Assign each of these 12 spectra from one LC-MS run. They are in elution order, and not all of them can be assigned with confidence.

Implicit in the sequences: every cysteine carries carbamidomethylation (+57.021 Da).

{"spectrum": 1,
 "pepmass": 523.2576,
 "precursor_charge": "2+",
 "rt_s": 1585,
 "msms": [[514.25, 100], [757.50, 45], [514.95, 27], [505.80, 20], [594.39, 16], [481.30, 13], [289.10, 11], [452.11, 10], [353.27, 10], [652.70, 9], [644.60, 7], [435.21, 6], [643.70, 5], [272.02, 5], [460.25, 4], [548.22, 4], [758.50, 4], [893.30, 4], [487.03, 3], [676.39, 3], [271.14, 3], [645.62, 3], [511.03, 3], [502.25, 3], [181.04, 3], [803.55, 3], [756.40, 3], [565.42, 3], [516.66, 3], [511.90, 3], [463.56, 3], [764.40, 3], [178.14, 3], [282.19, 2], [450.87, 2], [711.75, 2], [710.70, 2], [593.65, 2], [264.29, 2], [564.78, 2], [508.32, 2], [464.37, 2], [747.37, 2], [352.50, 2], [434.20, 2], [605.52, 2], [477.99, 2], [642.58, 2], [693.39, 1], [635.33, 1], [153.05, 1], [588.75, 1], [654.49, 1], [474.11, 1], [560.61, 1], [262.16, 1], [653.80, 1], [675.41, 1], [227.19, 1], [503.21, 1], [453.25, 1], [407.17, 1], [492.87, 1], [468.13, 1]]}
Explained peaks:
y2+ +EK[+6.0201] 282.19
y3+ +A 353.27
y4+ +Q 481.30
y5+ +L 594.39
y6+ +Y 757.50
b2+ +CQ 289.10
b3+ +Y 452.11
b6+ +LQA 764.40
b7+ +E 893.30
b2-H2O+ 271.14
b2-NH3+ 272.02
b3-NH3+ 435.21
b4-NH3+ 548.22
b5-NH3+ 676.39
precursor-H2O++ 514.25
b3+ M+1 453.25
y6+ M+1 758.50
Putative peptide: CQYLQAEK[+6.0201], 0.99

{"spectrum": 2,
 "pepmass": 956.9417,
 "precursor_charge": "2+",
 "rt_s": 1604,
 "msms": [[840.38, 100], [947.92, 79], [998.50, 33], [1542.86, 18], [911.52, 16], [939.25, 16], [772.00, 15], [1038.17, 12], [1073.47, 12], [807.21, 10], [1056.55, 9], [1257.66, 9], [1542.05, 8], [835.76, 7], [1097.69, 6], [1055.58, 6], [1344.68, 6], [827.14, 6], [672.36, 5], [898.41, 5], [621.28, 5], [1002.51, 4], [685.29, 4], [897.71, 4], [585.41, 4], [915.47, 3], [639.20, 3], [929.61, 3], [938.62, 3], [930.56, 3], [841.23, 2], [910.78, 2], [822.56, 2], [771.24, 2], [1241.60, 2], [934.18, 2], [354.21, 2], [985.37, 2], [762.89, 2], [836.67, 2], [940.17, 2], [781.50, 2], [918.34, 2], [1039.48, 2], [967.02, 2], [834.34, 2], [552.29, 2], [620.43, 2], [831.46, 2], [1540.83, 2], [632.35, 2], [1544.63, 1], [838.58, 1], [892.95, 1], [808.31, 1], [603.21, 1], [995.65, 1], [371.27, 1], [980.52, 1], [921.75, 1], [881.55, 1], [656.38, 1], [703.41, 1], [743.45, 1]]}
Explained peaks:
y5+ 585.41
y6+ +S 672.36
y7+ +A 743.45
y8+ +P 840.38
y9+ +A 911.52
y10+ +S 998.50
y11+ +V 1097.69
y12+ +C 1257.66
y13+ +S 1344.68
y15+ +PT 1542.86
y15++ 772.00
b3+ +QNQ 371.27
b6+ +PTS 656.38
b8+ +CV 915.47
b9+ +S 1002.51
b10+ +A 1073.47
b12+ +PA 1241.60
y8-H2O+ 822.56
y16-H2O++ 827.14
b3-NH3+ 354.21
b5-NH3+ 552.29
b6-NH3+ 639.20
b8-NH3+ 898.41
b9-NH3+ 985.37
b10-H2O+ 1055.58
b10-NH3+ 1056.55
precursor-H2O++ 947.92
y8+ M+1 841.23
Putative peptide: QNQPTSCVSAPASSETSR[+6.0201], 0.99

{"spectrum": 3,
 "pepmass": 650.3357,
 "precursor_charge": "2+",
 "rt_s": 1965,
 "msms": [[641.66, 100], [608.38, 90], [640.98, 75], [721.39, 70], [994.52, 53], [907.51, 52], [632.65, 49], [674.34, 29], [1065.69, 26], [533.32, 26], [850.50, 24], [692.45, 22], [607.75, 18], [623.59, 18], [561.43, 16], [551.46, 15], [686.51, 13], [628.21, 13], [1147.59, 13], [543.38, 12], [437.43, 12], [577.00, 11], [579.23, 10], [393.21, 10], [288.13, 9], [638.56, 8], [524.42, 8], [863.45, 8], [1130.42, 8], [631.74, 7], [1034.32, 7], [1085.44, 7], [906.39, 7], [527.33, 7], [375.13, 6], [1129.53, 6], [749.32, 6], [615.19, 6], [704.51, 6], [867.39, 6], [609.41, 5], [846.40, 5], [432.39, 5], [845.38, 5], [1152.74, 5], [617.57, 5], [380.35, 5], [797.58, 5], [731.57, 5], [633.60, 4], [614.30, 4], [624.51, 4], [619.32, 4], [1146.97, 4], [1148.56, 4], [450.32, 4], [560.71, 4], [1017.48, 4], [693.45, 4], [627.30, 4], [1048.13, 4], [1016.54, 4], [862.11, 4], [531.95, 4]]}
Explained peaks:
y3+ +NIK[+6.0201] 380.35
y4+ +G 437.43
y5+ +N 551.46
y6+ +G 608.38
y7+ +L 721.39
y8+ +E 850.50
y9+ +G 907.51
y10+ +S 994.52
y11+ +A 1065.69
y12+ +S 1152.74
y12++ 577.00
b4+ 393.21
b5+ +G 450.32
b6+ +E 579.23
b7+ +L 692.45
b8+ +G 749.32
b9+ +N 863.45
b12+ +GNI 1147.59
y7-NH3+ 704.51
b3-H2O+ 288.13
b4-H2O+ 375.13
b7-H2O+ 674.34
b9-H2O+ 845.38
b9-NH3+ 846.40
b11-H2O+ 1016.54
b11-NH3+ 1017.48
b12-H2O+ 1129.53
y5-H2O+ or y11++ 533.32
precursor-H2O++ 641.66
y6+ M+1 609.41
b7+ M+1 693.45
b12+ M+1 1148.56
Putative peptide: FSASGELGNGNIK[+6.0201], 0.99

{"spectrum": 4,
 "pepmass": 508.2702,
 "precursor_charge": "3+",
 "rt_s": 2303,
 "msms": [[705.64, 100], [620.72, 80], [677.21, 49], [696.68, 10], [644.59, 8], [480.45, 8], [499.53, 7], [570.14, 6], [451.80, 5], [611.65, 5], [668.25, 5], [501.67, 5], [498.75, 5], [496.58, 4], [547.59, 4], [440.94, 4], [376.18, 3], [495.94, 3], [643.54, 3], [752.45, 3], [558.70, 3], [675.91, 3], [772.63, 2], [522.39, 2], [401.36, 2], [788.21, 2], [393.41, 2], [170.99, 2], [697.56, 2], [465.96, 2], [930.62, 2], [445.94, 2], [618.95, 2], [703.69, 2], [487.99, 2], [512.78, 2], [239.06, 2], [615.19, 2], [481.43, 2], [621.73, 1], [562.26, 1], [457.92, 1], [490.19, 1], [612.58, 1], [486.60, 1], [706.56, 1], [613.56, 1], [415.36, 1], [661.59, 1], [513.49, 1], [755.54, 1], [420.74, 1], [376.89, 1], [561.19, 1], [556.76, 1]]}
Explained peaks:
y3+ +LVR[+6.0201] 393.41
y4+ +S 480.45
y5+ +Y 643.54
y6+ +E 772.63
y9++ +NHD 570.14
y10++ +T 620.72
y11++ +I 677.21
y12++ +G 705.64
b5+ 499.53
b8++ +HDE 440.94
b9++ +Y 522.39
y12-H2O++ 696.68
y4+ M+1 481.43
Putative peptide: IGITNHDEYSLVR[+6.0201], 0.99

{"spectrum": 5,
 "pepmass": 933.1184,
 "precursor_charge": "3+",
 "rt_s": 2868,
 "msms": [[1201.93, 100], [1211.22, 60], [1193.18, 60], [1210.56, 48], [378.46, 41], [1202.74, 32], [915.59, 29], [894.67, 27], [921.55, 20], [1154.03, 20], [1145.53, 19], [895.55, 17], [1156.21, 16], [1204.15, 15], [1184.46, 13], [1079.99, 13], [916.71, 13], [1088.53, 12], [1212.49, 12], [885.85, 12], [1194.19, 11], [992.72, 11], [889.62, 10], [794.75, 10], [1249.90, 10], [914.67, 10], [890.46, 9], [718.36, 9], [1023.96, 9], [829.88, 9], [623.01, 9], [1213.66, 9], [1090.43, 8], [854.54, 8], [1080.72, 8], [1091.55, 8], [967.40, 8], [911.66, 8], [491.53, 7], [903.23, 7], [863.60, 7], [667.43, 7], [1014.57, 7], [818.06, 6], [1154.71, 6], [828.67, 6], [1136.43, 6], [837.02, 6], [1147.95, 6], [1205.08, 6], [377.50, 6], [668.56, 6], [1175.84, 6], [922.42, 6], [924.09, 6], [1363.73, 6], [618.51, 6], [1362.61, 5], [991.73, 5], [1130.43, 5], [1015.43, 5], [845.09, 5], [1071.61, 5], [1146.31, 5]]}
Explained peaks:
y4+ 378.46
y5+ +I 491.53
y9+ 992.72
y12+ +GTV 1249.90
y13+ +N 1363.73
b22++ 1088.53
b23++ +M 1154.03
b24++ +I 1210.56
b18-H2O++ 845.09
b19-H2O++ 894.67
b24-H2O++ 1201.93
b17-H2O++ or y16-H2O++ 794.75
Putative peptide: GGPPGQFHDNANGGQNGTVQEIMIPAGK[+6.0201], 0.90

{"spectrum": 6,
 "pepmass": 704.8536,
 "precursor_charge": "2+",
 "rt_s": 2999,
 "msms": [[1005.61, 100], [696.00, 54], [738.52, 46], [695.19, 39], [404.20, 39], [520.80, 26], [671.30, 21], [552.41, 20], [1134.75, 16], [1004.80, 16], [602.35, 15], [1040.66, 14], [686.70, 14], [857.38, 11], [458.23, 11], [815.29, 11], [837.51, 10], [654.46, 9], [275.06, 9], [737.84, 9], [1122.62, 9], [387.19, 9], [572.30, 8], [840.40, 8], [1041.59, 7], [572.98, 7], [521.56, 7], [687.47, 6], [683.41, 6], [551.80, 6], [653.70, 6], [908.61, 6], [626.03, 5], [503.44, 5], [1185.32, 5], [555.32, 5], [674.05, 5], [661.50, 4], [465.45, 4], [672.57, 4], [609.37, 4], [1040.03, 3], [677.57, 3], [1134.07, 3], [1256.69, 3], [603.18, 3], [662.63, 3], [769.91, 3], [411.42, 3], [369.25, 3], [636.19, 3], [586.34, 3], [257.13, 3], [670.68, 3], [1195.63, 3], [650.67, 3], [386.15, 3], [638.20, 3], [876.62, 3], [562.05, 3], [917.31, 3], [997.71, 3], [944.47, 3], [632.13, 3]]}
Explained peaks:
y4+ 465.45
y5+ +S 552.41
y6+ +W 738.52
y7+ +V 837.51
y8+ +A 908.61
y9+ +P 1005.61
y9++ 503.44
y10+ +E 1134.75
b2+ +CN 275.06
b3+ +E 404.20
b5+ +PA 572.30
b6+ +V 671.30
b7+ +W 857.38
b8+ +S 944.47
b11+ +QLA 1256.69
b2-H2O+ 257.13
b3-H2O+ 386.15
b3-NH3+ 387.19
b5-NH3+ 555.32
b7-NH3+ 840.40
precursor-H2O++ 696.00
Putative peptide: CNEPAVWSQLAK[+6.0201], 0.99

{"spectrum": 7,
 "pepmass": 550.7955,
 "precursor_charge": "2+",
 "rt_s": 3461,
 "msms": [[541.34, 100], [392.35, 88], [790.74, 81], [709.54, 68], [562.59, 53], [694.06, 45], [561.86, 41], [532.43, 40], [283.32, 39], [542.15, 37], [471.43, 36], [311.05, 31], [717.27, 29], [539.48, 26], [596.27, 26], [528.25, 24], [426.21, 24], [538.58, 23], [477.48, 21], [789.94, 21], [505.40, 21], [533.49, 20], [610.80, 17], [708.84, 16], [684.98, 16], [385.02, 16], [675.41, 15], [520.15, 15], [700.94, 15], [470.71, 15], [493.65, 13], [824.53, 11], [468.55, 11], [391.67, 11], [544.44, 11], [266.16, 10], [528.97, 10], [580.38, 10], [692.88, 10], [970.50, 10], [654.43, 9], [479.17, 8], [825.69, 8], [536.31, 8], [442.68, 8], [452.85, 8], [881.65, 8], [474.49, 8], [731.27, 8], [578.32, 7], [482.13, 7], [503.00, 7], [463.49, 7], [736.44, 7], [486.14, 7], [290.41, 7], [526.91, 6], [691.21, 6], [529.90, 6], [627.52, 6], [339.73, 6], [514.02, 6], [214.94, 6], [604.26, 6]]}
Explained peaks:
y3+ +PNR[+6.0201] 392.35
y4+ +L 505.40
y5+ +G 562.59
y6+ +L 675.41
y7+ +D 790.74
b2+ +YF 311.05
b3+ +D 426.21
b4+ +L 539.48
b5+ +G 596.27
b6+ +L 709.54
b5-H2O+ 578.32
a2+ 283.32
precursor-H2O++ 541.34
Putative peptide: YFDLGLPNR[+6.0201], 0.99

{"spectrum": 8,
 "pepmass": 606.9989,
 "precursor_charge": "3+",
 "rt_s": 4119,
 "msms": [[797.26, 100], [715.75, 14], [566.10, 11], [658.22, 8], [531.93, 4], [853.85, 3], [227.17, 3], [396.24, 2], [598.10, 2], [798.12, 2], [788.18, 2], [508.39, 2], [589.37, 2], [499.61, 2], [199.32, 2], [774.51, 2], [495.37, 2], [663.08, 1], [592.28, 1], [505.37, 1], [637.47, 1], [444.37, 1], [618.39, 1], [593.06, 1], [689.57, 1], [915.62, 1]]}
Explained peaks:
y4+ 396.24
y8+ 774.51
y11++ +DQL 566.10
y13++ +LA 658.22
y14++ +D 715.75
y15++ +Y 797.26
y15+++ 531.93
y16++ +L 853.85
b2+ +LL 227.17
b4+ +YD 505.37
b5+ +L 618.39
y15-H2O++ 788.18
Putative peptide: LLYDLADQLHAAVGASR[+6.0201], 0.99

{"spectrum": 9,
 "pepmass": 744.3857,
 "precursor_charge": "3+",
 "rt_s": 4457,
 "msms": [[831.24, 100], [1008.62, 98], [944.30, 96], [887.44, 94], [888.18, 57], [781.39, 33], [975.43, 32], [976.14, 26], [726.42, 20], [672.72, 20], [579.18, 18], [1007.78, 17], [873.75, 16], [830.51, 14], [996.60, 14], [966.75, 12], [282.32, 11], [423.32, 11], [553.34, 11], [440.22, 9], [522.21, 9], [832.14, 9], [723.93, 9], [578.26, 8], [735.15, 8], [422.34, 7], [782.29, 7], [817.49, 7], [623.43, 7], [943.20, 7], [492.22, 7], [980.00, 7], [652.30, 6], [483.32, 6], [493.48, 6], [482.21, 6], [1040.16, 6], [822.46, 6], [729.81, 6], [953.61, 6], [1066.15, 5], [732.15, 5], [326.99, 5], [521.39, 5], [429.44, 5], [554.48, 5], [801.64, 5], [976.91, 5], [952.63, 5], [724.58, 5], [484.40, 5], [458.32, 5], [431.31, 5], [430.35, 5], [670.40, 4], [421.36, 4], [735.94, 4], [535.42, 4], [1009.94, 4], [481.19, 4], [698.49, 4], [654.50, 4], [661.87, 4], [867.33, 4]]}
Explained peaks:
y2+ +EK[+6.0201] 282.32
y6+ 817.49
y9++ +FFK[+6.0201] 623.43
y11++ +AM 724.58
y12++ +N 781.39
y13++ +V 831.24
y14++ +L 887.44
y15++ +L 944.30
y17+++ +GA 672.72
b5+ 458.32
b7+ +LV 670.40
b17++ 975.43
b18++ +E 1040.16
b5-H2O+ 440.22
b6-H2O+ 553.34
b17-H2O++ 966.75
b6-H2O+ M+1 554.48
Putative peptide: TDGALLVNAMFFK[+6.0201]PHWDEK[+6.0201], 0.99

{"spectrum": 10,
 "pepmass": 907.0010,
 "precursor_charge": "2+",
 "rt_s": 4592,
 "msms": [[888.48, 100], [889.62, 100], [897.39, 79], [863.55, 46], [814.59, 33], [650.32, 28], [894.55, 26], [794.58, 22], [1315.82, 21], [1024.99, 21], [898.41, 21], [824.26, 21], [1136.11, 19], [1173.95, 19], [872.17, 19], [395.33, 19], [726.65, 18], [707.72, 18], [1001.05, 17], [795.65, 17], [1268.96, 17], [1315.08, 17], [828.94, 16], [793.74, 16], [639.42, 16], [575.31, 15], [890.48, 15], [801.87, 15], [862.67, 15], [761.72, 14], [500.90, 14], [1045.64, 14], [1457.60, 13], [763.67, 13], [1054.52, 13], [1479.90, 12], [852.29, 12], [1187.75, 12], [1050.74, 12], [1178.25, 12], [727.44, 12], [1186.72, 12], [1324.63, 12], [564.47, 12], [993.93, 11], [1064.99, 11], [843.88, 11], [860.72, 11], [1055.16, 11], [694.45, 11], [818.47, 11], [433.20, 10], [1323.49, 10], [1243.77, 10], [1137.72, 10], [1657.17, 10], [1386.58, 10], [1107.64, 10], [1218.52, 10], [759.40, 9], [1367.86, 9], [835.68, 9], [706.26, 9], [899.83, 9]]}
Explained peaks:
y6+ 650.32
y7+ +I 763.67
y10+ +YNF 1187.75
y11+ +Q 1315.82
y14++ +QLA 814.59
b9+ 1050.74
Putative peptide: NAQLAQYNFILVVGEK[+6.0201], 0.60

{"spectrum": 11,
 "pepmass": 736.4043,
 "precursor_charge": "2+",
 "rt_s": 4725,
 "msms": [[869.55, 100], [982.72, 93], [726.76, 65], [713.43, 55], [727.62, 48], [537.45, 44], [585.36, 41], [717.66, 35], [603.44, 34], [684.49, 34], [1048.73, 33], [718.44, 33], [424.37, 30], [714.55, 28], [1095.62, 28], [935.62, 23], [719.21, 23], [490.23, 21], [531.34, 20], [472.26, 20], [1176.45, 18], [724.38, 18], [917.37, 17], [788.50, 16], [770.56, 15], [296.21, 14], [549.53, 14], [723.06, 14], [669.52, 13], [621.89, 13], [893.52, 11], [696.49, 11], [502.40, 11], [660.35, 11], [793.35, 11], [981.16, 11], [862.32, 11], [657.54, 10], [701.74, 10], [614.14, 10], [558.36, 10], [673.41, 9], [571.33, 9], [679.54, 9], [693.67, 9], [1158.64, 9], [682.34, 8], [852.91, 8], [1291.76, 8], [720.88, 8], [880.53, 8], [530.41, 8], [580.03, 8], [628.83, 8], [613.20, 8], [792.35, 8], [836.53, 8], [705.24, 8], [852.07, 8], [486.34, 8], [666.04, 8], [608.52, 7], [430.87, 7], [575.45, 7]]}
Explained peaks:
y2+ +DR[+6.0201] 296.21
y3+ +Q 424.37
y4+ +I 537.45
y5+ +F 684.49
y7+ +QG 869.55
y8+ +L 982.72
y9+ +L 1095.62
y10++ +F 621.89
y11++ +A 657.54
b5+ 490.23
b6+ +L 603.44
b8+ +QG 788.50
b9+ +F 935.62
b10+ +I 1048.73
b12+ +QD 1291.76
b5-H2O+ 472.26
b6-H2O+ 585.36
b7-H2O+ 713.43
b8-H2O+ 770.56
b11-H2O+ 1158.64
a6+ 575.45
b7-H2O+ M+1 714.55
Putative peptide: TGAFLLQGFIQDR[+6.0201], 0.99

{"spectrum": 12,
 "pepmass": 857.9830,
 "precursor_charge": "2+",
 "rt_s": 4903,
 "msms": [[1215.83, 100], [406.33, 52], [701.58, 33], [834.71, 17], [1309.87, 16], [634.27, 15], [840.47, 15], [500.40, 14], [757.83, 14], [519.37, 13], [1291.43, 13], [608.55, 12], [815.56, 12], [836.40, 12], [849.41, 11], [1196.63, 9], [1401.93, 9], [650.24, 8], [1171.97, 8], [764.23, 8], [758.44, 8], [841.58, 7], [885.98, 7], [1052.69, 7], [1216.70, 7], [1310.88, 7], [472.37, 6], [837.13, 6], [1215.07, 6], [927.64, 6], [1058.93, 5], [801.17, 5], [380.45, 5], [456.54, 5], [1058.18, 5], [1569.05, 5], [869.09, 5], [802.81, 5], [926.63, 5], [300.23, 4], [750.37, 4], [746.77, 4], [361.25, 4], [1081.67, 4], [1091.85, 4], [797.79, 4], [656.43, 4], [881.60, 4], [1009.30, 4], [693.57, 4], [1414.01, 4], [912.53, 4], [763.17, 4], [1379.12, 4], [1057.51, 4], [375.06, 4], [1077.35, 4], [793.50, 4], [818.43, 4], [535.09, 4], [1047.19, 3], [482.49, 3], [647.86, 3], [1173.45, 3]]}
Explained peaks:
y4+ 406.33
y5+ +I 519.37
y6+ +D 634.27
y8+ +SL 834.71
y12+ 1215.83
y12++ 608.55
y13+ +W 1401.93
y13++ 701.58
y14++ +L 757.83
b4+ 500.40
b8+ 881.60
b10+ +SL 1081.67
b11+ +D 1196.63
b12+ +I 1309.87
b4-H2O+ 482.49
b6-H2O+ 693.57
b7-H2O+ 750.37
a4+ 472.37
precursor-H2O++ 849.41
y12+ M+1 1216.70
b12+ M+1 1310.88
Putative peptide: TVLWPNGLSLDIPAGR[+6.0201], 0.90

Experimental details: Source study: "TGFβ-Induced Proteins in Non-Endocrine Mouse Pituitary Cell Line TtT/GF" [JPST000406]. organism=Mus musculus. Sample details: strain: TtT/GF; material: cultured cells; silac mix: vehicle (light) and TGFβ (heavy); fraction: fraction 9. Proteolysis: trypsin. Measurements were performed with LTQ Orbitrap as the instrument. Expect fragment mass errors of up to 0.5 m/z.